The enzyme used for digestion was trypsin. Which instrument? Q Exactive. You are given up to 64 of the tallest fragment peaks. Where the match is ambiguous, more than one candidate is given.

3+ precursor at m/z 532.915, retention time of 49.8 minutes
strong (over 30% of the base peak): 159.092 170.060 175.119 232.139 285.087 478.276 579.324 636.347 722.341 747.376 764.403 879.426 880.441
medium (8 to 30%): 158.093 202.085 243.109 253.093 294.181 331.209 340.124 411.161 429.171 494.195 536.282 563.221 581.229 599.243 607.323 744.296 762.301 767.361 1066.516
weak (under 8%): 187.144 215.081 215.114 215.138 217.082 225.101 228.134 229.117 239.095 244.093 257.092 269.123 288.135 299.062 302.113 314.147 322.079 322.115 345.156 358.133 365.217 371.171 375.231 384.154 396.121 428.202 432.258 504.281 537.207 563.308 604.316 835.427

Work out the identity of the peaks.
294.181,y2 +FK
365.217,y3 +A
536.282,y5 +GN
607.323,y6 +A
722.341,y7 +D
835.427,y8 +I
253.093,b2 +HD
340.124,b3 +S
411.161,b4 +A
599.243,b6 +TS
762.301,b7 +Y
322.115,b3-H2O
494.195,b5-H2O
581.229,b6-H2O
744.296,b7-H2O
225.101,a2
243.109,internal AGN
244.093,internal DAG
314.147,internal AGNA
358.133,internal DAGN

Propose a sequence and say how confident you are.
1) HDSATSYIDAGNAFK	0.99

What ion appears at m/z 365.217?
The peak at m/z 365.217 belongs to y3, i.e. the last 3 residues (AFK), charge 1+.

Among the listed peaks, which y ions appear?
y2, y3, y5, y6, y7 and y8.

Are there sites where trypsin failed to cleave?
No site was missed.

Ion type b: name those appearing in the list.
b2, b3, b4, b6 and b7.